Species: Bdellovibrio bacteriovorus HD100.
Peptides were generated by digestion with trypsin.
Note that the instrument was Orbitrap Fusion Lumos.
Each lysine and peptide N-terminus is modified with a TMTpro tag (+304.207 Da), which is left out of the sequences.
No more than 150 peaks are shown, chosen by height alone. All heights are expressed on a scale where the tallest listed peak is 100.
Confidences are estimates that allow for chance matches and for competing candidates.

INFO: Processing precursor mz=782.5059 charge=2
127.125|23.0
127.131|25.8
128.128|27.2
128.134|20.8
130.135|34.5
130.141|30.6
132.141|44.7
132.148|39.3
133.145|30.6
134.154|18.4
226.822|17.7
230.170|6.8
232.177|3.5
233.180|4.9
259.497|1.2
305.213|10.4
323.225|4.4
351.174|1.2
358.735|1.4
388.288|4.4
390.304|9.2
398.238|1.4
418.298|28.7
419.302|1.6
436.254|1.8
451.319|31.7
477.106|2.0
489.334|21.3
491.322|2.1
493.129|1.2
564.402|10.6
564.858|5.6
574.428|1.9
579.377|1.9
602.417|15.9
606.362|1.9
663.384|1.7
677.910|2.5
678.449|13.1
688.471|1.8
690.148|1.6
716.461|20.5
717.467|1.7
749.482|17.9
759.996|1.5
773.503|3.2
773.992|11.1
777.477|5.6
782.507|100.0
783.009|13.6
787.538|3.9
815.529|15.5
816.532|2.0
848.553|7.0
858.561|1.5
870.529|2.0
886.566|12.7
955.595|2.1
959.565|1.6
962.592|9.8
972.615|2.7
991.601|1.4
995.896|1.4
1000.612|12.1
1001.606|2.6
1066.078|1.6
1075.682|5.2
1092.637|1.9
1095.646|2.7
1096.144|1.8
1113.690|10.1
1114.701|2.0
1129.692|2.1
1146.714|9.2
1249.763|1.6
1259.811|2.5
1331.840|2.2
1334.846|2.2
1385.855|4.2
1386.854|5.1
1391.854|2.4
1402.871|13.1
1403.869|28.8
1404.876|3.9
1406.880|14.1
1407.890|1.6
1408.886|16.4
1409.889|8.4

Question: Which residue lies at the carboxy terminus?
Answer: Lysine, i.e. K.

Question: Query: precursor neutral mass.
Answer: A neutral mass of 1562.997 Da follows from (m/z − 1.00728) × 2.

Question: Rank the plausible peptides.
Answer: LALNVANIK (confidence 95%)

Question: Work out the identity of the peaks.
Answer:
reporter ion 127.125
reporter ion 127.131
reporter ion 128.128
reporter ion 128.134
reporter ion 130.135
reporter ion 130.141
reporter ion 132.141
reporter ion 132.148
reporter ion 133.145
reporter ion 134.154
intact tag 305.213
a1 390.304
ALNV internal 398.238
b1 418.298
b1 isotope 419.302
y1 451.319
b2 489.334
y2 564.402
a3 574.428
b3 602.417
y3 678.449
b4 716.461
b4 isotope 717.467
y4 749.482
prec-H2O 2+ 773.503
prec-NH3 2+ 773.992
prec 2+ 782.507
prec 2+ isotope 783.009
a5 787.538
b5 815.529
b5 isotope 816.532
y5 848.553
b6 886.566
y6 962.592
a7 972.615
b7 1000.612
y7 1075.682
b8 1113.690
b8 isotope 1114.701
y8-NH3 1129.692
y8 1146.714